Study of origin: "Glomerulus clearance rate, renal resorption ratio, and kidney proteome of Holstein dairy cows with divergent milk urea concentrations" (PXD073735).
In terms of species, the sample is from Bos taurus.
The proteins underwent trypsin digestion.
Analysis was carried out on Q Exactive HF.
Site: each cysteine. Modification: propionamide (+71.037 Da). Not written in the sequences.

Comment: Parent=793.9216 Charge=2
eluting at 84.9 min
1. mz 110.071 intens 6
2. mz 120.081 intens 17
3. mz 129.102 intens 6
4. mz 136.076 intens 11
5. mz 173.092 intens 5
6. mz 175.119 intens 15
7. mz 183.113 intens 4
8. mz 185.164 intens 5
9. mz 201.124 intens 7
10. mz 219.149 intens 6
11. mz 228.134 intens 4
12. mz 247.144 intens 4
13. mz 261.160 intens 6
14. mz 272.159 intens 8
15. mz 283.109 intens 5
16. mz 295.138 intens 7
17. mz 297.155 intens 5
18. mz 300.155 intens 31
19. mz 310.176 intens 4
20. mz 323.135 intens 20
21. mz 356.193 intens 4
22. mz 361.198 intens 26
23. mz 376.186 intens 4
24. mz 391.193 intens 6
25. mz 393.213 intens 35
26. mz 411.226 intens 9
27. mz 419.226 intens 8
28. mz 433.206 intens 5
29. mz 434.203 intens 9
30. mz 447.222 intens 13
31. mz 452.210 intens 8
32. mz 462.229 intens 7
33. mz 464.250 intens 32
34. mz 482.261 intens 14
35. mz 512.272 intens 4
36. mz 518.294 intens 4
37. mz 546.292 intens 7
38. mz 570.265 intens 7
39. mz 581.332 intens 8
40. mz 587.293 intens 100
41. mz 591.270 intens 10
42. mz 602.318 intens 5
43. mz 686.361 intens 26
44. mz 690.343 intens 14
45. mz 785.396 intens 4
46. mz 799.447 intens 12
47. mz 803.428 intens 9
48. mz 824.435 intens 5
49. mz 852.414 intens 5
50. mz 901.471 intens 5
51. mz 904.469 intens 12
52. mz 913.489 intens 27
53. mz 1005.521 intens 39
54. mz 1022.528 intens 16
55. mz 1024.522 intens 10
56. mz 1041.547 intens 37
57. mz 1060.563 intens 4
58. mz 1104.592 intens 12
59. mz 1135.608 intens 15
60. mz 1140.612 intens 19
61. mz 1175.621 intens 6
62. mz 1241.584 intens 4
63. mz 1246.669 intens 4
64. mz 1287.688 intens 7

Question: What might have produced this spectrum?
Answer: ADIFVQNLVPEWR, 0.99

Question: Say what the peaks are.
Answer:
| m/z | ion |
|---|---|
| 120.081 | Imm-F |
| 175.119 | y1+ |
| 219.149 | internal-FV-CO |
| 228.134 | internal-VQ |
| 247.144 | internal-FV |
| 261.160 | internal-IF |
| 272.159 | a3+ |
| 300.155 | b3+ |
| 356.193 | internal-QNL |
| 361.198 | y2+ |
| 376.186 | internal-DIF |
| 419.226 | a4+ |
| 447.222 | b4+ |
| 512.272 | y8-H2O++ |
| 518.294 | a5+ |
| 546.292 | b5+ |
| 570.265 | y4-NH3+ |
| 587.293 | y4+ |
| 686.361 | y5+ |
| 799.447 | y6+ |
| 901.471 | b8+ |
| 913.489 | y7+ |
| 1024.522 | y8-NH3+ |
| 1041.547 | y8+ |
| 1140.612 | y9+ |
| 1287.688 | y10+ |